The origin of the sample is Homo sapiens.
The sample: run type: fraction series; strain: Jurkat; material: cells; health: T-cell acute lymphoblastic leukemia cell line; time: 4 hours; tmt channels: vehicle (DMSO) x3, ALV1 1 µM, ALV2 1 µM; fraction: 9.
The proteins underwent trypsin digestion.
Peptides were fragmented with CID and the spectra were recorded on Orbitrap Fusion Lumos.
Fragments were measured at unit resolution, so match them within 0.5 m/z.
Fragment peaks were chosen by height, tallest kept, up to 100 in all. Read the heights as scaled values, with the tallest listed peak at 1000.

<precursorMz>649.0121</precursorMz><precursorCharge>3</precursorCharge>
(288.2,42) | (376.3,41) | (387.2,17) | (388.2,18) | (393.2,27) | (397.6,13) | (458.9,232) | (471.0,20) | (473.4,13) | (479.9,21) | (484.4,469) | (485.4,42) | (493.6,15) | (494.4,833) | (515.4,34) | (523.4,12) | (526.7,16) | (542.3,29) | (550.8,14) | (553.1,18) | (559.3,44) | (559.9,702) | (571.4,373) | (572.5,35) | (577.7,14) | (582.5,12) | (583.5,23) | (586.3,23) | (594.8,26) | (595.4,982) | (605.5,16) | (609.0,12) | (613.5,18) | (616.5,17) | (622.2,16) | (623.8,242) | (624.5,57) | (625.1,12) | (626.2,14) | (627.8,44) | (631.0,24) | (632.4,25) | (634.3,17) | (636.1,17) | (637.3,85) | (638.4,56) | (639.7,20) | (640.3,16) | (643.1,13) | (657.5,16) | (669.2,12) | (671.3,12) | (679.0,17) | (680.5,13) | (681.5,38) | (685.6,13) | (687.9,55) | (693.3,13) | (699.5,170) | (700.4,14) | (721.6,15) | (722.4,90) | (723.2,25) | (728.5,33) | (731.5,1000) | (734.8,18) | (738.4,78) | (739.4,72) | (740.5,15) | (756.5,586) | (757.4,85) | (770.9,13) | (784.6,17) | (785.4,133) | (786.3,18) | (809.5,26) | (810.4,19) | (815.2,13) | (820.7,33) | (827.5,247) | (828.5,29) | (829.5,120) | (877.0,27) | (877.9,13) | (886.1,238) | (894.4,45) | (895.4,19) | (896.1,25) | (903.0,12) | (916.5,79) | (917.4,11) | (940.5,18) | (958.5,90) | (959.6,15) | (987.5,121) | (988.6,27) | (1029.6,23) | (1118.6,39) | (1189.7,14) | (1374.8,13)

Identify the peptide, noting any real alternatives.
(+229.16)-AAAVDAGMAMAGQSPVLR
Estimated confidence: confident
Competing matches: nothing close

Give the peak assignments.
288.2 is y2, 484.4 is y4, 571.4 is y5, 699.5 is y6, 756.5 is y7, 827.5 is y8, 958.5 is y9, 479.9 is y9^2+, 1029.6 is y10, 515.4 is y10^2+, 542.3 is b4, 728.5 is b6, 785.4 is b7, 916.5 is b8, 458.9 is b8^2+, 987.5 is b9, 494.4 is b9^2+, 1118.6 is b10, 559.9 is b10^2+, 595.4 is b11^2+, 623.8 is b12^2+, 687.9 is b13^2+, 731.5 is b14^2+, 829.5 is b16^2+, 886.1 is b17^2+, 681.5 is y6-H2O, 738.4 is y7-H2O, 809.5 is y8-H2O, 586.3 is b11-H2O^2+, 722.4 is b14-H2O^2+, 877.0 is b17-H2O^2+, 572.5 is y5 isotope, 700.4 is y6 isotope, 757.4 is y7 isotope, 786.3 is b7 isotope, 828.5 is y8 isotope, 917.4 is b8 isotope, 959.6 is y9 isotope, 988.6 is b9 isotope

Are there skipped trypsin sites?
Count: 0.

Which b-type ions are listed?
b4, b6, b7, b8, b9, b10, b11, b12, b13, b14, b16 and b17.

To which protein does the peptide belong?
Polypyrimidine tract-binding protein 1 (PTBP1, P26599), residues 168 to 185.